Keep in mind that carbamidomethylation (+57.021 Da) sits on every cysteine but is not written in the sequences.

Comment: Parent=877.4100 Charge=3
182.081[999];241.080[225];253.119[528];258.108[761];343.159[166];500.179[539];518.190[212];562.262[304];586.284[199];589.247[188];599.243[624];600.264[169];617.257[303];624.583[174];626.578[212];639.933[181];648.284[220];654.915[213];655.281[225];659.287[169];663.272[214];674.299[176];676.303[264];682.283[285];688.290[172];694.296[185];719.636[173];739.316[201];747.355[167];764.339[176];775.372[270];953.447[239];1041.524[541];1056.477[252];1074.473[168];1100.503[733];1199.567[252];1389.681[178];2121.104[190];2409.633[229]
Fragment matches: 182.081 [y1 +Y]; 253.119 [y2 +A]; 562.262 [y5 +HAT]; 953.447 [y8 +DYL]; 1100.503 [y9 +F]; 1199.567 [y10 +V]; 518.190 [b4]; 617.257 [b5 +V]; 1074.473 [b9]; 500.179 [b4-H2O]; 599.243 [b5-H2O]; 1056.477 [b9-H2O]; 258.108 [int(QE)]
Ranked matches: {"EMQEVETNLQEVVFDYLHATAY isolated at M+1": 0.90}
Mods: none; Theoretical neutral mass: 2628.2054 Da; Cleavages seen: 9 of 21; Protein's organism: Homo sapiens

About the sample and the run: Material from Homo sapiens was analysed. Fragmentation technique: HCD.